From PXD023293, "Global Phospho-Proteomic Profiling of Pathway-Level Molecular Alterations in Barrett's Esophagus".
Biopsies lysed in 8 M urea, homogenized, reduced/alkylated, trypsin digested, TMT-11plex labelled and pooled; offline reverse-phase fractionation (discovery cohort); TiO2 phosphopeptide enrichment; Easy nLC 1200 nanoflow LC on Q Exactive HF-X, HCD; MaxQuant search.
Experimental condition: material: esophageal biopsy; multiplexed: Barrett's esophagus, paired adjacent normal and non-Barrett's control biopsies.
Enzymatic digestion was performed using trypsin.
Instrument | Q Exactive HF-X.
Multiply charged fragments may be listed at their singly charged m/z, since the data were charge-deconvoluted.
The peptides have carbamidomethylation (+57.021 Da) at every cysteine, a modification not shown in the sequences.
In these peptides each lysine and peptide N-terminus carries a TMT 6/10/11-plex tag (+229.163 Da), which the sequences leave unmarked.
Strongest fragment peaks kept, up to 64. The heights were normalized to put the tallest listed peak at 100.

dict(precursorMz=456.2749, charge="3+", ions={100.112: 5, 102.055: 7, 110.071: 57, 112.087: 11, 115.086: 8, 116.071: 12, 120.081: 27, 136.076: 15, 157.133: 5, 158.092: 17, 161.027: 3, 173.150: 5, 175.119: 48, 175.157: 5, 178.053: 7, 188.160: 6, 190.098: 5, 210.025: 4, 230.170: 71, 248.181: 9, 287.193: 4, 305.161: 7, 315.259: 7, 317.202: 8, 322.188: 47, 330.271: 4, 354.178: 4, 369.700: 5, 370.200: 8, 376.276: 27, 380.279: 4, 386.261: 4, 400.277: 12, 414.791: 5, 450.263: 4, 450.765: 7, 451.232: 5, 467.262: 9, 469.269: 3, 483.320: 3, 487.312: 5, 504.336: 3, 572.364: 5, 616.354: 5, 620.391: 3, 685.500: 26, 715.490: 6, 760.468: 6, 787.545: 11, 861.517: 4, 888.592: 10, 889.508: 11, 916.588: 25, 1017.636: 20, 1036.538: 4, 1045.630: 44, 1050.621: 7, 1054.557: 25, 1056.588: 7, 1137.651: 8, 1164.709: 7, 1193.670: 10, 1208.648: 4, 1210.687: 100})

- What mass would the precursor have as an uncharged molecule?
  The neutral mass is 1365.803 Da, from (m/z − 1.00728) × 3.

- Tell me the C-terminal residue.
  Arginine (R).

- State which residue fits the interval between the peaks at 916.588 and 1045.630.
  The step is 129.042; glutamate (E) has residue mass 129.043 and matches it.

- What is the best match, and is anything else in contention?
  SLKEEFR
Probability: 0.99

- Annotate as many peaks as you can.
  230.170 tag ion | 175.119 y1 | 322.188 y2 | 1045.630 b5 | 120.081 immonium F | 916.588 b4 | 1017.636 a5 | 158.092 y1-NH3 | 787.545 b3 | 112.087 immonium R-NH3 | 888.592 a4 | 317.202 b1 | 102.055 immonium E | 1050.621 y6 | 305.161 y2-NH3 | 616.354 internal KEE | 451.232 y3 | 469.269 y5^2

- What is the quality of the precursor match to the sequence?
  theoretical_mz=456.2747; error=+0.5 ppm.

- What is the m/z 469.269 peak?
  The identity of the m/z 469.269 peak is y5^2: the last 5 residues (KEEFR), charge 2+.

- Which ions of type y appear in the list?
  y1, y2, y3, y5 and y6.

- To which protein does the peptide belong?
  ERO1-like protein beta (ERO1B, Q86YB8), residues 372 to 378.